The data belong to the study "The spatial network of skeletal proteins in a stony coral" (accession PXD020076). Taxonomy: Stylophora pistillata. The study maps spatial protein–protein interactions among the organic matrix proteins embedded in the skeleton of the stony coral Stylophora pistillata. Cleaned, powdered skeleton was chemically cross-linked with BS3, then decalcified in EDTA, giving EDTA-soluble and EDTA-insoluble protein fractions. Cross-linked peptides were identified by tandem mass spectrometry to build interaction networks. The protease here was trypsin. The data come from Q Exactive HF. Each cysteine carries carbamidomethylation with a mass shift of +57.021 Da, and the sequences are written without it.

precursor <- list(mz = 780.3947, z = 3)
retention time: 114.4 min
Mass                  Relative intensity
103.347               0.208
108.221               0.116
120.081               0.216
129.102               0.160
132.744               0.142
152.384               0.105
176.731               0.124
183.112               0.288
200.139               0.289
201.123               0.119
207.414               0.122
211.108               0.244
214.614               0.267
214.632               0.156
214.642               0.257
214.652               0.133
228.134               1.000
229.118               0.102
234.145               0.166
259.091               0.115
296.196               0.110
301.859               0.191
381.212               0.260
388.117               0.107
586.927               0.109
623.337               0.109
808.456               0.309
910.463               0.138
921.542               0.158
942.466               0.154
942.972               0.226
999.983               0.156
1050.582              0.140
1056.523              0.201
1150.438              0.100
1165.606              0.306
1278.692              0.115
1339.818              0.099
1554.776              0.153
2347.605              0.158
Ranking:
* INLDSLEEM[Oxidation]LDELGKLEFSK	99%
Chemical formula: C102H167N23O37S | Backbone bonds with an ion: 12 of 19 | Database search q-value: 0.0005 | From protein: Otoancorin (Otoa, A0A2B4SUC9) | Taxon: Stylophora pistillata
Peak labels: F immonium = 120.081, y1-H2O = 129.102, SL-H2O internal = 183.112, a2 = 200.139, SL internal = 201.123, b2-NH3 = 211.108, b2 = 228.134, LD internal = 229.118, y2 = 234.145, EE internal = 259.091, y3 = 381.212, y5 = 623.337, y7 = 808.456, y16-CH4SO 2+ = 910.463, y8 = 921.542, y16 2+ = 942.466, y16 2+ 13C = 942.972, y17 2+ = 999.983, y9 = 1050.582, y18 2+ = 1056.523, y10 = 1165.606, y11 = 1278.692, y13 = 1554.776